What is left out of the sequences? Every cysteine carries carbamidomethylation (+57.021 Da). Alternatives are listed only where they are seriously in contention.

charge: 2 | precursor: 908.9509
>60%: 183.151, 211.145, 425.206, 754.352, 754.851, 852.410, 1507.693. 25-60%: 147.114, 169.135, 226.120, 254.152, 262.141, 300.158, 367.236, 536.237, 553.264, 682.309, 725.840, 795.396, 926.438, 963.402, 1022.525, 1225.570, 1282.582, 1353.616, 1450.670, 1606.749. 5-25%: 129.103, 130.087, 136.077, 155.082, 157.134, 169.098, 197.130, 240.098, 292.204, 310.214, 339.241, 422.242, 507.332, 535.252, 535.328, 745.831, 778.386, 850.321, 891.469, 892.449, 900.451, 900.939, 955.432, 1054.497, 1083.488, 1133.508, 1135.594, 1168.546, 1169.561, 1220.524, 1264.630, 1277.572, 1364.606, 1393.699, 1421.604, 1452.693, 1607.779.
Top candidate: LPVGPAGGNQMLEQYDK [90%]
PTMs: none | Formula: C79H125N21O26S | Calculated mass: 1815.8825 Da | Mass error: +2.6 ppm | Bond coverage: 16 of 16 | Taxon: Homo sapiens | Order taken from the database: none
Ion assignments: y1-18 at 129.103, y1-17 at 130.087, Y immonium at 136.077, y1 at 147.114, GP internal at 155.082, PA internal at 169.098, PV-28 internal at 169.135, a2 at 183.151, PV internal at 197.130, b2 at 211.145, GPA internal at 226.120, PVG internal at 254.152, y2 at 262.141, b3-18 at 292.204, b3 at 310.214, a4 at 339.241, b4 at 367.236, PVGPA internal at 422.242, y3 at 425.206, a6 at 507.332, y4-18 at 535.252, b6 at 535.328, y4-17 at 536.237, y4 at 553.264, y5 at 682.309, y13^2+ at 725.840, y14-17^2+ at 745.831, y14^2+ at 754.352, y14^2+ iso1 at 754.851, y6 at 795.396, y16^2+ at 852.410, b10 at 891.469, precursor-17^2+ at 900.451, y7 at 926.438, b11 at 1022.525, y8 at 1054.497, b12 at 1135.594, y9 at 1168.546, y10 at 1225.570, b13 at 1264.630, y11 at 1282.582, y12 at 1353.616, y13 at 1450.670, y14 at 1507.693, y15 at 1606.749

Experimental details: Source species: Homo sapiens. Fragmentation was carried out by HCD.